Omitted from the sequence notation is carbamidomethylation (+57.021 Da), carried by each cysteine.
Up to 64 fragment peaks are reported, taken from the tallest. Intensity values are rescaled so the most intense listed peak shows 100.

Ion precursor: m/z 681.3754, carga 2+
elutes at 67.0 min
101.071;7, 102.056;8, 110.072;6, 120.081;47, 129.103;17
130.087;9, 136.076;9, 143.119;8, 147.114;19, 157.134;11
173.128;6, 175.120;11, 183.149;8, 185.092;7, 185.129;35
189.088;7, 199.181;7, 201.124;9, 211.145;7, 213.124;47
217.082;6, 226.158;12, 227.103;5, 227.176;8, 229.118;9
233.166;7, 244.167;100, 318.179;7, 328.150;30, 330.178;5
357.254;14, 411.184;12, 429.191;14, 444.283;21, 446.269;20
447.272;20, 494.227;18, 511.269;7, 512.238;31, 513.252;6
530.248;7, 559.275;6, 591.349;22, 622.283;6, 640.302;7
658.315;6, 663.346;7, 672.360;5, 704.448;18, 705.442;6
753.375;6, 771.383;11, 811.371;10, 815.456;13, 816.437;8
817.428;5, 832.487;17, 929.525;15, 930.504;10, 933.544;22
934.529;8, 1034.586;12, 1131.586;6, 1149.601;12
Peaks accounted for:
  147.11 y1+ +K
  244.17 y2+ +P
  357.25 y3+ +L
  444.28 y4+ +S
  591.35 y5+ +F
  704.45 y6+ +L
  832.49 y7+ +Q
  933.54 y8+ +T
  1034.59 y9+ +T
  1149.60 y10+ +D
  213.12 b2+ +(+27.99)-AI
  328.15 b3+ +D
  429.19 b4+ +T
  530.25 b5+ +T
  658.32 b6+ +Q
  771.38 b7+ +L
  129.10 y1-H2O+
  130.09 y1-NH3+
  226.16 y2-H2O+
  815.46 y7-NH3+
  1131.59 y10-H2O+
  411.18 b4-H2O+
  512.24 b5-H2O+
  640.30 b6-H2O+
  753.38 b7-H2O+
  185.13 a2+
  672.36 parent-H2O++
  173.13 internal SL-CO
  183.15 internal LP-CO
  189.09 internal DT-CO
  201.12 internal SL
  211.15 internal LP
  217.08 internal DT
  229.12 internal ID
  101.07 imm. Q
  120.08 imm. F
Proposed peptide: (+27.99)-AIDTTQLFSLPK
Posterior probability: 0.90
Other possibilities: n/a
Modifications: formylation on the N-terminus | Intensity explained: 71% | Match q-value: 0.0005 | Order not shown by the fragments: A1-I2

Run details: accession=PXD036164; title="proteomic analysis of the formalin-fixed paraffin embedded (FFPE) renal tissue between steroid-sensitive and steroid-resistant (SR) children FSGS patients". The specimen is from Homo sapiens. Sample conditions: material: kidney biopsy, formalin-fixed paraffin-embedded; clinical group: focal segmental glomerulosclerosis (children). Digestion protease: trypsin. Acquisition details: instrument Q Exactive HF, fragmentation HCD.